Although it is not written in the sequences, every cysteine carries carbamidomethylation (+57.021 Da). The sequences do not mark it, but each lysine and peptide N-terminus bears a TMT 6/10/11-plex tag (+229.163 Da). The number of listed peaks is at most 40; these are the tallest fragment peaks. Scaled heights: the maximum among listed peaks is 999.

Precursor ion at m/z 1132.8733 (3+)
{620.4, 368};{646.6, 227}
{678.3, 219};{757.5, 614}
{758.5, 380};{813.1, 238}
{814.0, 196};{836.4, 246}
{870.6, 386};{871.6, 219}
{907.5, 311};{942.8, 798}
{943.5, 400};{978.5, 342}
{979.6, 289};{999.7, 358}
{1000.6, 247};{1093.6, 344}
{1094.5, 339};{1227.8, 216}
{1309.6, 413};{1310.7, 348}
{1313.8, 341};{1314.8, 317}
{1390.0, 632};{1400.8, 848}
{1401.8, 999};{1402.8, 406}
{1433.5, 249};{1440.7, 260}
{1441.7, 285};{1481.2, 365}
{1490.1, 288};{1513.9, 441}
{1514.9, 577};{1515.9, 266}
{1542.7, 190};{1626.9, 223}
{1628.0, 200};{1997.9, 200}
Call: CCGAGTAADTDMTTQLISSNLELHSLSTGR (confidence 0.99)
Mods: only the fixed ones
Molecular formula: C134[13C]4H231N40[15N]O52S3
Theoretical neutral mass: 3395.5958 Da
Intensity explained: 58%
Backbone bonds with an ion: 15 of 29
Species: Homo sapiens
Observed mass: 3395.598 Da
Residues the ladder does not order: C1-A4, G5-T6, T10-D11, T13-Q15, S19-L21, S25-R30
Fragment assignments: y6 = 620.4, b4 = 678.3, y7 = 757.5, y7 isotope = 758.5, b6 = 836.4, y8 = 870.6, y8 isotope = 871.6, b7 = 907.5, b16++ = 942.8, b8 = 978.5, y9 = 999.7, y9 isotope = 1000.6, b9 = 1093.6, b11 = 1309.6, b11 isotope = 1310.7, y12 = 1313.8, y12 isotope = 1314.8, y13 = 1400.8, b12 = 1440.7, b12 isotope = 1441.7, y14 = 1513.9, y15 = 1626.9, y15 isotope = 1628.0

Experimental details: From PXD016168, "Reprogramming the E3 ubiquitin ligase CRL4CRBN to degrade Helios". The sample comes from Homo sapiens. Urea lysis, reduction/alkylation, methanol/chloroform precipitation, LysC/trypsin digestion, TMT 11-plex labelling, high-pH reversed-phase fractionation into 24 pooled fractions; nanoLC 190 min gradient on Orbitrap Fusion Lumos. Sample conditions: run type: fraction series; strain: Jurkat; material: cells; health: T-cell acute lymphoblastic leukemia cell line; time: 4 hours; tmt channels: vehicle (DMSO) x3, ALV1 1 µM, ALV2 1 µM; fraction: 10. Proteins were digested with trypsin. Instrument = Orbitrap Fusion Lumos; fragmentation = CID. MS2 resolution: low (0.5 m/z tolerance).